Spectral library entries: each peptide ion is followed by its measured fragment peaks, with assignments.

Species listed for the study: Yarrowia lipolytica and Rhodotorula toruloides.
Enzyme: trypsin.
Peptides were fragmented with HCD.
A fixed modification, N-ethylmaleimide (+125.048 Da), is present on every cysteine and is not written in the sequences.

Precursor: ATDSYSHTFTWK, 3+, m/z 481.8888
110.060 7
110.071 6 imm H
120.081 3 imm F
127.086 7
129.102 10 y1-H2O
130.086 9 y1-NH3
136.075 20 imm Y
145.097 30 a2
147.113 17 y1
155.081 8 b2-H2O
159.092 27 imm W
171.076 3
171.148 2
173.092 21 b2
173.128 4
175.072 3 internal-DS-CO
175.119 2
178.318 6
187.087 5
199.181 5
203.067 3 internal-DS
203.886 4
217.082 5 internal-TD
221.897 7
223.108 6 internal-SY-CO
251.102 3 internal-SY
270.109 5 b3-H2O
281.901 14
287.062 4
289.060 4
322.188 3
333.193 11 y2
348.119 6
357.602 3
369.157 5
373.189 4
381.704 2
389.704 3
391.196 6
401.206 2 y6-H2O^2+
403.734 3
410.213 5 y6^2+
415.524 4
434.241 7 y3
444.723 6 y7-H2O^2+
452.208 5
453.295 6
453.729 15 y7^2+
455.538 4
459.659 3
462.233 21
469.886 3
472.743 2
475.889 8 prec-H2O^3+
526.253 3 y8-H2O^2+
535.261 18 y8^2+
541.129 5
543.248 4
562.228 3
569.772 10 y9-H2O^2+
574.771 3
575.317 11
578.777 45 y9^2+
578.872 3
581.311 8 y4
618.281 4
622.283 3
622.781 4
627.286 27 y10-H2O^2+
636.291 100 y10^2+
670.172 13
672.804 2
673.257 2
674.399 7
677.810 11 y11-H2O^2+
682.360 15 y5
682.806 3
686.816 41 y11^2+
691.267 3
691.808 13
713.323 4
714.201 4
735.372 6
758.235 4
761.400 4
762.403 8
769.238 6
813.276 3
819.419 16 y6
820.325 3
848.450 3
849.464 3
888.441 4 y7-H2O
899.402 6
906.451 29 y7
921.378 7
939.387 8
1069.515 7 y8
1107.453 3
1156.540 4 y9
P(correct): 99%

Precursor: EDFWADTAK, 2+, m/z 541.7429
110.071 3
115.087 2
120.080 46 imm F
129.102 7 y1-H2O
130.065 2
130.086 5 y1-NH3
132.081 3
136.076 8
147.113 11 y1
147.125 2
155.081 2 internal-TA-H2O
159.092 44 imm W
167.081 3
170.060 2
173.092 2 internal-TA
175.087 3
175.119 3
178.323 2
181.061 5
185.092 3
187.087 6
199.072 7
199.181 14
201.124 3 y2-NH3
217.082 9 a2
218.150 7 y2
226.155 6
227.066 14 b2-H2O
227.175 8
228.134 2
235.107 2
240.134 2
244.166 51
244.194 2
245.077 20 b2
270.108 2 internal-ADT-H2O
270.146 2
280.166 7
288.120 2 internal-ADT
297.156 3
298.177 6
306.162 5 internal-FW-CO
313.153 2
315.167 6
318.147 2
319.198 15 y3
334.156 9 internal-FW
337.662 12 y6-NH3^2+
341.144 3
341.219 4
346.136 2
346.176 4 y6^2+
357.250 5
359.157 2 internal-ADTA
374.134 3 b3-H2O
380.133 2
383.232 2
392.147 4 b3
394.131 2
395.234 2
410.242 6
411.224 2
413.244 2
414.665 3
416.213 2 y4-H2O
419.709 14 y7^2+
428.188 2
428.253 7
434.226 26 y4
436.677 8
437.667 6
444.289 2
450.675 3
459.681 12
482.188 2
487.254 4 y5-H2O
505.263 100 y5
510.194 6
514.209 8
517.232 2
519.199 24
523.324 8
531.294 2
532.220 18
560.215 17 b4-H2O
595.307 3
631.248 2 b5-H2O
640.371 4
651.357 2
673.340 2
691.343 68 y6
711.363 2
724.364 2
787.257 3
824.435 2
837.445 2
838.411 28 y7
839.400 2
855.458 18
953.438 8 y8
P(correct): 99%